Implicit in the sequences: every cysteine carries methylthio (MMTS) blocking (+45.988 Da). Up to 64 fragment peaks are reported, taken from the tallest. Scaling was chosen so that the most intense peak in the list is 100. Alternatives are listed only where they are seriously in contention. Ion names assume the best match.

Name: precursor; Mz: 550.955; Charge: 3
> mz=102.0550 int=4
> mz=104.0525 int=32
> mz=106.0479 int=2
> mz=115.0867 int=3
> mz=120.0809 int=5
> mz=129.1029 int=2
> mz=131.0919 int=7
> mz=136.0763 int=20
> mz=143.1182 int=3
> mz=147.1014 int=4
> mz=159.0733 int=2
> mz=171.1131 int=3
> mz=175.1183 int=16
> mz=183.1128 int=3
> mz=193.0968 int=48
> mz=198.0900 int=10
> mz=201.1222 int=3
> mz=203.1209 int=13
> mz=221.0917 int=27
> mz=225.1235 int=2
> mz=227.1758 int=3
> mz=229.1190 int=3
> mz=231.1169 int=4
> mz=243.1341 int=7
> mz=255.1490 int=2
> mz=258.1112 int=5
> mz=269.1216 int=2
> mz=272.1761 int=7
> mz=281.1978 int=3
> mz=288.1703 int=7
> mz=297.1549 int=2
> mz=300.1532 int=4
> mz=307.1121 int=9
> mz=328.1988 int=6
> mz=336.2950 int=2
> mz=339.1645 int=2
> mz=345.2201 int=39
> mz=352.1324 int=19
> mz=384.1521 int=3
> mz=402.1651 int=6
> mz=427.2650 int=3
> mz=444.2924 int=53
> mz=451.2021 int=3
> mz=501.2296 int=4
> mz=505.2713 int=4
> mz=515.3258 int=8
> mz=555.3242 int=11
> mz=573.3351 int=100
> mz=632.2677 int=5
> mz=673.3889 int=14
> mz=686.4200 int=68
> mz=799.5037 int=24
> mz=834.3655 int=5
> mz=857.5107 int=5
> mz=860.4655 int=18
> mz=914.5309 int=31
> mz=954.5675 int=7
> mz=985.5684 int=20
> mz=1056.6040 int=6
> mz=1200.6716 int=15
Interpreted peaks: {"573.3351": "y5", "686.4200": "y6", "444.2924": "y4", "193.0968": "a2", "345.2201": "y3", "104.0525": "immonium M", "914.5309": "y8", "221.0917": "b2", "799.5037": "y7", "136.0763": "immonium Y", "985.5684": "y9", "352.1324": "b3", "175.1183": "y1", "203.1209": "internal-MV-CO", "555.3242": "y5-H2O", "243.1341": "internal-LE", "328.1988": "y3-NH3", "1056.6040": "y10", "300.1532": "internal-ADL", "231.1169": "internal-MV", "102.0550": "immonium E", "451.2021": "b4", "201.1222": "internal-DL-CO", "143.1182": "internal-GL-CO", "229.1190": "internal-DL", "427.2650": "y4-NH3", "171.1131": "internal-GL", "227.1758": "internal-LL", "225.1235": "internal-LE-H2O"}
Sequence: GYMVGSAADLLEVGLR
Certainty: secure, 99%
PTMs: none
Chemical formula: C72H119N19O23S
Source protein: Vitellogenin (EOD39_12989, A0A662YPP2)
Location: 664-679
Precursor neutral mass: 1649.843 Da

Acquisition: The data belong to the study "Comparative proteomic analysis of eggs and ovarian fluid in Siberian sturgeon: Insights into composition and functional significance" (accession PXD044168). The sample was prepared from Acipenser baerii. Digestion enzyme: trypsin. The mass spectrometer was Orbitrap Exploris 480.